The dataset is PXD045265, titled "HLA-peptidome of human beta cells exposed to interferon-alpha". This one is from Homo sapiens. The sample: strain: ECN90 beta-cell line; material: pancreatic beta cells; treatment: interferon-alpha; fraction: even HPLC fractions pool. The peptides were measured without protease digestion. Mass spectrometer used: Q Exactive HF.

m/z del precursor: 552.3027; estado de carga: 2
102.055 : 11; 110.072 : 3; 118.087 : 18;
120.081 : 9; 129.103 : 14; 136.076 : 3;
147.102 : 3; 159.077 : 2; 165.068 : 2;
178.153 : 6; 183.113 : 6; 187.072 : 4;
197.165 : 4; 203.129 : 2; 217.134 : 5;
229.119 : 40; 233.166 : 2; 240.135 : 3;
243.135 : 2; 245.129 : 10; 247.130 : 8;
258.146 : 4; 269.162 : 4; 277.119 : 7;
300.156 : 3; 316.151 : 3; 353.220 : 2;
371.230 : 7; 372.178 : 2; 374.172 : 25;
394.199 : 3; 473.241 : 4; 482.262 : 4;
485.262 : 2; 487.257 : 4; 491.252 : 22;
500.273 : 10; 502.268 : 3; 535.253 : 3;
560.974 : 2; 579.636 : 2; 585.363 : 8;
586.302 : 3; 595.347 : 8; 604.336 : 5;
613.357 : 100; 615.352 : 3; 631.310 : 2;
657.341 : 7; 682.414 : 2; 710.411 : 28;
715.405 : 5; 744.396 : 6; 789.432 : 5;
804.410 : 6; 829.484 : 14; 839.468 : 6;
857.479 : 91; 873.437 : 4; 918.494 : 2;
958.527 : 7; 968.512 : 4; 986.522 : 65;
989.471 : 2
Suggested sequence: KELELPFEV
Estimated confidence: very high
Competing matches: none
Modified residues: none
Monoisotopic mass: 1102.5910 Da
Precursor error: -0.2 ppm
Share of listed intensity explained: 83%
Bonds covered: 7 of 8
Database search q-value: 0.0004
Protein: Intermembrane lipid transfer protein VPS13D (VPS13D, Q5THJ4)
Residues: 48-56
Taxon: Homo sapiens
Neutral mass: 1102.591 Da
Order not fixed by the main ion series: K1-E2
Ions assigned: 118.087 y1+, 247.130 y2+, 394.199 y3+, 491.252 y4+, 604.336 y5+, 258.146 b2+, 371.230 b3+, 500.273 b4+, 613.357 b5+, 710.411 b6+, 857.479 b7+, 986.522 b8+, 229.119 y2-H2O+, 473.241 y4-H2O+, 240.135 b2-H2O+, 353.220 b3-H2O+, 482.262 b4-H2O+, 595.347 b5-H2O+, 839.468 b7-H2O+, 968.512 b8-H2O+, 585.363 a5+, 682.414 a6+, 829.484 a7+, 958.527 a8+, 217.134 int(PF-CO), 243.135 int(EL), 245.129 int(PF), 277.119 int(FE), 372.178 int(ELE), 374.172 int(PFE), 485.262 int(ELEL), 487.257 int(ELPF), 102.055 immonium E, 120.081 immonium F